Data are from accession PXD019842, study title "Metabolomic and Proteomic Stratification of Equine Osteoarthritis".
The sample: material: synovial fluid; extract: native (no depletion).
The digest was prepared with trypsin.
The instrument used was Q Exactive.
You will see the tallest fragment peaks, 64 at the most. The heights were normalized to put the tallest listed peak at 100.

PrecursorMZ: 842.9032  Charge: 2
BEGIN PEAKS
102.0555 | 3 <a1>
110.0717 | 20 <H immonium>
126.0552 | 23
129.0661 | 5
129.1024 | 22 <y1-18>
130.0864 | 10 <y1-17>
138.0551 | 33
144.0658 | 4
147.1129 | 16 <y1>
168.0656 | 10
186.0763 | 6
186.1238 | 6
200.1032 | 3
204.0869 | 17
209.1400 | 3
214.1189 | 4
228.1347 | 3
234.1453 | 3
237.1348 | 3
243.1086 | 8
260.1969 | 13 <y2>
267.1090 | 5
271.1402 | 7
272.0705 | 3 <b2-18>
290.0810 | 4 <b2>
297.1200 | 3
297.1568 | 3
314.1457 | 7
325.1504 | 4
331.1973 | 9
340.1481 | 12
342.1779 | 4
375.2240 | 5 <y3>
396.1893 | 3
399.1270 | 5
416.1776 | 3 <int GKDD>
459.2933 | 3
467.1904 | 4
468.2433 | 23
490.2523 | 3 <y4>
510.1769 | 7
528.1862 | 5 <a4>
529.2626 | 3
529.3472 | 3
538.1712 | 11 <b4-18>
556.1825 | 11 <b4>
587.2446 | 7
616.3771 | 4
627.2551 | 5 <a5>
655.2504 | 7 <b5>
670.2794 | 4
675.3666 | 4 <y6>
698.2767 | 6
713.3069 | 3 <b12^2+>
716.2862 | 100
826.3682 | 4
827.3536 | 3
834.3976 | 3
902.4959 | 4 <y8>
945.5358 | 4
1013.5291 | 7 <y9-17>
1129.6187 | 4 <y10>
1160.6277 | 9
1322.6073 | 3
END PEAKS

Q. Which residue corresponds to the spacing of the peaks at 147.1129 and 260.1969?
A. The step is 113.0840; leucine or isoleucine (L/I) has residue mass 113.0841 and matches it.

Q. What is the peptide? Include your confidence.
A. {"EC[Carbamidomethyl]EHVQNLGKDDLK": "near certain"}
Probably mixed in: VNGAAISQGVQTTKPSK (2+), giving 214.1189 = b2, 234.1453 = y2, 271.1402 = b3, 331.1973 = y3, 342.1779 = b4, 459.2933 = y4, 945.5358 = y9, 1160.6277 = y11